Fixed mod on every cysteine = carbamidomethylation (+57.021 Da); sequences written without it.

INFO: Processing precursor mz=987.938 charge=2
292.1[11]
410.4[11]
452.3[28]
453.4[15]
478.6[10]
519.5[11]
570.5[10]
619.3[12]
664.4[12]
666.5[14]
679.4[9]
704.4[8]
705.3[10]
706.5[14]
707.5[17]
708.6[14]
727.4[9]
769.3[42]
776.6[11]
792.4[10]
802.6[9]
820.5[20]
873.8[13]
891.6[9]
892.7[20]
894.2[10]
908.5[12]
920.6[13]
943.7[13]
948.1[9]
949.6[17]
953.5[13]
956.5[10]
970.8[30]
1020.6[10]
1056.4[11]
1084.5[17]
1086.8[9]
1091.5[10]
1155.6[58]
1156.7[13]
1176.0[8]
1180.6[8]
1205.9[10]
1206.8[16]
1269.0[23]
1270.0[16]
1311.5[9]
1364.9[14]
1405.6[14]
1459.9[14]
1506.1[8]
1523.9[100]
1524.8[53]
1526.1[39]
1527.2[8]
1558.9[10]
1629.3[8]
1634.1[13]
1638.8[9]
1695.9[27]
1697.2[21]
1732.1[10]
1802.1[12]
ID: AAHGDPSALAAEDSVM(ox)CTR
How sure: 90%
Calculated mass: 1973.8571 Da
Share of listed intensity explained: 43%
Bond coverage: 7 of 18
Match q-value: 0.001
Protein match: Protease inhibitor (sti1, P61153)
Position in protein: 86-104
Interpreted peaks: 769.3: y6+, 1084.5: y9+, 1155.6: y10+, 1523.9: y14+, 1638.8: y15+, 1695.9: y16+, 452.3: b5+, 707.5: b8+, 820.5: b9+, 891.6: b10+, 1206.8: b13+, 664.4: y5-H2O+, 943.7: y18-H2O++, 802.6: b9-H2O+, 679.4: a8+, 1156.7: y10+ iso1, 1524.8: y14+ iso1

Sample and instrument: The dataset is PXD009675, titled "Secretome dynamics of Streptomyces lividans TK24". Organism: Streptomyces lividans TK24. The sample: strain: TK24; material: culture supernatant (secretome); medium: minimal medium; time: late-log exponential phase; method: in-solution digestion. Protease used: trypsin. Ions fragmented via CID. Fragment masses are of low resolution, good to about 0.5 m/z.